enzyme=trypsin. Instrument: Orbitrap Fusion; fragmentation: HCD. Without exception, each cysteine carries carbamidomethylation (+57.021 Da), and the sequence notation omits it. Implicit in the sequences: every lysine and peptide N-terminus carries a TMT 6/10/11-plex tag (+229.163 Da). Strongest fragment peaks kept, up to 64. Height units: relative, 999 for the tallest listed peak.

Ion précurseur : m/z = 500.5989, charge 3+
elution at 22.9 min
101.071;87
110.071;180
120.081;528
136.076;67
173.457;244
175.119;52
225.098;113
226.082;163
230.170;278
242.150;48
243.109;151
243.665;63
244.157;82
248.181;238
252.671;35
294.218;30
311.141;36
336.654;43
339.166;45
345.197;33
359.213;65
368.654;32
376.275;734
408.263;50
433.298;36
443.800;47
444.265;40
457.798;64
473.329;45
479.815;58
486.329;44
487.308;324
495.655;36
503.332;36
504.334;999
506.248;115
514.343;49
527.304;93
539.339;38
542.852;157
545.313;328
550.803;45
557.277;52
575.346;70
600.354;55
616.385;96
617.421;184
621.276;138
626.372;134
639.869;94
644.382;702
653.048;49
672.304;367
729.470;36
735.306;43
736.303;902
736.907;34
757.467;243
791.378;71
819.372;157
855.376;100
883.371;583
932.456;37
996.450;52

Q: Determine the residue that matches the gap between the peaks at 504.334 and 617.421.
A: Here the gap is 113.087, a match for leucine or isoleucine (L/I) with its residue mass of 113.084.

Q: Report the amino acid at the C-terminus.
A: K (lysine).

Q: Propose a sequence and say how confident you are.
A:
* EM[Oxidation]DDFLQK, 99%

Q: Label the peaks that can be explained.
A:
Q immonium: 101.071
F immonium: 120.081
cleaved tag: 230.170
internal LQ: 242.150
y2-NH3++: 244.157
y2++: 252.671
b1: 359.213
y1: 376.275
y2-NH3: 487.308
y2: 504.334
b2: 506.248
b3-CH4SO: 557.277
y3: 617.421
b3: 621.276
b4-CH4SO: 672.304
b4: 736.303
b5-CH4SO: 819.372
a5: 855.376
b5: 883.371
b6-CH4SO: 932.456
b6: 996.450

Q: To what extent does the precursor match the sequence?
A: Calculation gives m/z 500.5987, hence an error of +0.4 ppm.

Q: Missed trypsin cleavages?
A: None.

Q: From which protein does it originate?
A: Phosphomannomutase 2 (PMM2, O15305), residues 27 to 34.